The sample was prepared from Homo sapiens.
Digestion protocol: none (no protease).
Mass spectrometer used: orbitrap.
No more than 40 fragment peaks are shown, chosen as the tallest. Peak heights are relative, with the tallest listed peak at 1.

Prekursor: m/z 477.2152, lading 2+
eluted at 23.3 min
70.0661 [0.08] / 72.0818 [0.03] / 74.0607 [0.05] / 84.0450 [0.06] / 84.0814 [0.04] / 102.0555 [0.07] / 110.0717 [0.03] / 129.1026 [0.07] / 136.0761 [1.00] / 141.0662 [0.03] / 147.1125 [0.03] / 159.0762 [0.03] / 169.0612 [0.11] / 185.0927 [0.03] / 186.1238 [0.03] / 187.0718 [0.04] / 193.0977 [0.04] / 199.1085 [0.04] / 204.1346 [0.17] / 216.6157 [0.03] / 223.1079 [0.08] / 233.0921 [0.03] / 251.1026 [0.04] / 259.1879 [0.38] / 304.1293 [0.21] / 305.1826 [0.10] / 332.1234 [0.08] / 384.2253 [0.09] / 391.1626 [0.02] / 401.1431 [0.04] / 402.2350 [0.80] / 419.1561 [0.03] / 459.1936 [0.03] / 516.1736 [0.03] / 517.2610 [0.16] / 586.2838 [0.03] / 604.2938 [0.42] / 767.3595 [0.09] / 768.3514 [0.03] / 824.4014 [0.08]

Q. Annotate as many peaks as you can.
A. 147.1125: y1, 204.1346: y2, 305.1826: y3, 402.2350: y4, 517.2610: y5, 604.2938: y6, 767.3595: y7, 187.0718: b2, 129.1026: y1-H2O, 186.1238: y2-H2O, 384.2253: y4-H2O, 586.2838: y6-H2O, 169.0612: b2-H2O, 332.1234: b3-H2O, 419.1561: b4-H2O, 102.0555: a1, 159.0762: a2, 199.1085: PT internal, 223.1079: YS-CO internal, 233.0921: YS-H2O internal, 251.1026: YS internal, 70.0661: P immonium, 74.0607: T immonium, 84.0450: E-H2O immonium, 84.0814: K-NH3 immonium, 136.0761: Y immonium

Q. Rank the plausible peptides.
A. EGYSDPTGK
Certainty: 99%

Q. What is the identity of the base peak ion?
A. m/z 136.0761, ion Y immonium, the immonium ion of tyrosine.

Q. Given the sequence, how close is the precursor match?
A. By calculation the m/z is 477.2142, which means an error of +2.2 ppm.